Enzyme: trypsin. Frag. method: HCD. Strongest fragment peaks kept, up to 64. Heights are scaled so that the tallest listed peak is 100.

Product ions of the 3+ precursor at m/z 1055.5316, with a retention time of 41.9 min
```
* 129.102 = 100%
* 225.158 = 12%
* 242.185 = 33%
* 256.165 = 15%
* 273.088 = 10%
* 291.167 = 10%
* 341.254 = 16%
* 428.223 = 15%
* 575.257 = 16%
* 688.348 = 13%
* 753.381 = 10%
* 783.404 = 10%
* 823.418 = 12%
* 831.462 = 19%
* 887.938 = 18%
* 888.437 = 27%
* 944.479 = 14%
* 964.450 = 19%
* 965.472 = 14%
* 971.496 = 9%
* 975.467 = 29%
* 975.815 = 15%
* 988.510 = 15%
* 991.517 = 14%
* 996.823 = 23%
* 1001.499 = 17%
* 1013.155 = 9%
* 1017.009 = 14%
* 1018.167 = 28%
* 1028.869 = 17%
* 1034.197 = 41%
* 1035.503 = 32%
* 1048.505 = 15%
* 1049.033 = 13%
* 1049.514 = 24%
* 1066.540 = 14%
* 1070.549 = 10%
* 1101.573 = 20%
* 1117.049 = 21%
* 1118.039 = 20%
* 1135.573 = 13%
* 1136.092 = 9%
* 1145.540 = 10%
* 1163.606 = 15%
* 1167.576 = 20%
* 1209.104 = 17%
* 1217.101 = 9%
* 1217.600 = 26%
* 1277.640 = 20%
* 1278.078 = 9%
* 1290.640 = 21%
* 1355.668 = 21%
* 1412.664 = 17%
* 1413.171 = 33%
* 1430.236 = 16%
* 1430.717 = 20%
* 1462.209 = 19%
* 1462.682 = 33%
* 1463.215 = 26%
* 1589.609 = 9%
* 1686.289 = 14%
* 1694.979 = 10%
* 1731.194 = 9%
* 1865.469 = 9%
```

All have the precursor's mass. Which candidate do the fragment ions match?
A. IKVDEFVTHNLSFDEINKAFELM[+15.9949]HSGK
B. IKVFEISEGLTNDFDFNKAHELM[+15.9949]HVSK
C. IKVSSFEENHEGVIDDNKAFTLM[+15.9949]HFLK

Which one? A, IKVDEFVTHNLSFDEINKAFELM[+15.9949]HSGK. Matched b and y ions by option: 22 for A, 5 for B and 4 for C.

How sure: confident
Matched peaks:
ion	m/z
y3	291.167
y4	428.223
y5	575.257
y6	688.348
y8	964.450
y9	1035.503
y10	1163.606
y11	1277.640
y18²⁺	1048.505
y19²⁺	1117.049
y20²⁺	1167.576
y21²⁺	1217.101
y22²⁺	1290.640
y24²⁺	1412.664
y25²⁺	1462.209
b2	242.185
b3	341.254
b7	831.462
b14²⁺	823.418
b15²⁺	887.938
b16²⁺	944.479
b17²⁺	1001.499
y1-H2O	129.102
y9-CH4SO	971.496
y20-CH4SO²⁺	1135.573
b2-NH3	225.158
precursor-CH4SO³⁺	1034.197
precursor-H2O³⁺	1049.514
b15²⁺ isotope	888.437
y24²⁺ isotope	1413.171